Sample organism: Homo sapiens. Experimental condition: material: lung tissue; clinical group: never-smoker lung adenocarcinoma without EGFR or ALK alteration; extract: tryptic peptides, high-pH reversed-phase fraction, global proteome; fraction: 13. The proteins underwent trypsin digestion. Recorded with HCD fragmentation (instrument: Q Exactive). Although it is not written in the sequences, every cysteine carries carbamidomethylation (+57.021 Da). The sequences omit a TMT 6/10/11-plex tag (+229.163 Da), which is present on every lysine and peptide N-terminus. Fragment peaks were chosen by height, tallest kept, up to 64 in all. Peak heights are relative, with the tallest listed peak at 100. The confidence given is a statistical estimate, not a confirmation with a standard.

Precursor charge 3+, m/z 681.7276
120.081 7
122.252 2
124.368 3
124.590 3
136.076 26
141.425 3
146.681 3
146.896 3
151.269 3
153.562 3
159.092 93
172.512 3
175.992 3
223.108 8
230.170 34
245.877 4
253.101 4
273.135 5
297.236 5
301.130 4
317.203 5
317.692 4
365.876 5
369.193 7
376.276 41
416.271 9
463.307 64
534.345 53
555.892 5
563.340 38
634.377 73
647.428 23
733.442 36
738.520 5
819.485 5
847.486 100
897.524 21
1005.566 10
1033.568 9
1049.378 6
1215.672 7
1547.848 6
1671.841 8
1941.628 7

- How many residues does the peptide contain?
  14 residues.

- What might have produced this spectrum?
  {"SVFAVNWISYLASK": "very strong"}

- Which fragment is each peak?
  imm(F) (120.081); imm(Y) (136.076); imm(W) (159.092); whole tag (230.170); internal NW-CO (273.135); internal NW (301.130); b1 (317.203); y1 (376.276); b2 (416.271); y2 (463.307); y3 (534.345); b3 (563.340); b4 (634.377); y4 (647.428); b5 (733.442); b6 (847.486); y6 (897.524); a7 (1005.566); b7 (1033.568); b9-H2O (1215.672)

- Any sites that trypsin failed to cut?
  Zero missed sites.

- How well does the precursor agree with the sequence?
  The theoretical value, m/z 681.7275, yields a relative error of +0.2 ppm.